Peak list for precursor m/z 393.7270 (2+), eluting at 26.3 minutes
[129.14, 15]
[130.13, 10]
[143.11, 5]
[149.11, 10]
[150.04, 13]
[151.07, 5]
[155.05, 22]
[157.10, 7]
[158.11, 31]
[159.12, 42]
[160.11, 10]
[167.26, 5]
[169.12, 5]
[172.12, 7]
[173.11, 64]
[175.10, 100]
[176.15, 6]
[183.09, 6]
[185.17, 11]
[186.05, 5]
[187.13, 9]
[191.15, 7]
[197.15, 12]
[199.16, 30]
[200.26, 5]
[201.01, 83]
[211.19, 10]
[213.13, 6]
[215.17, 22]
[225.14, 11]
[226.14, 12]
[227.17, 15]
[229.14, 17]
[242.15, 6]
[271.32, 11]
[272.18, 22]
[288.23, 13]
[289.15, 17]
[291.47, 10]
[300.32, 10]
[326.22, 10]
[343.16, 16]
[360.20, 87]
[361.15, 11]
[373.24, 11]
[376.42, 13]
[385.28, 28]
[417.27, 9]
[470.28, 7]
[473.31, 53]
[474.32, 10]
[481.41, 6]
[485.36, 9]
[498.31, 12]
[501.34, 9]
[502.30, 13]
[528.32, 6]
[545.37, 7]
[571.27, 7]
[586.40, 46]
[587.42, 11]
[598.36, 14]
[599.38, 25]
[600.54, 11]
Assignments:
y1-H2O: 157.10
y1-NH3: 158.11
a2: 173.11
y1: 175.10
b2-H2O: 183.09
b2: 201.01
y3-NH3: 272.18
y3: 289.15
y4-NH3: 343.16
y4: 360.20
y4 iso1: 361.15
a5: 470.28
y5: 473.31
y5 iso1: 474.32
b5: 498.31
y6: 586.40
y6 iso1: 587.42
ID: AELIAGGR
Confidence: 99%
Modified residues: none
Elemental formula: C33H59N11O11
Explained intensity: 51%
Protein: Acyl-CoA dehydrogenase FadE36 (fadE36, I7FMQ8)
Residues: 29-36
Protein's organism: Mycolicibacterium smegmatis
Neutral mass: 785.439 Da

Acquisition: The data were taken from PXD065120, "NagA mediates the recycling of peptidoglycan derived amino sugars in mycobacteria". The analysed material came from Mycolicibacterium smegmatis. The sample: material: whole cells; medium: Middlebrook 7H9; time: mid-exponential phase (OD600 0.8); genotype: wild type. The protease used was trypsin. Instrument of acquisition: Orbitrap Fusion. The fragment scans are low resolution (about ±0.5 m/z).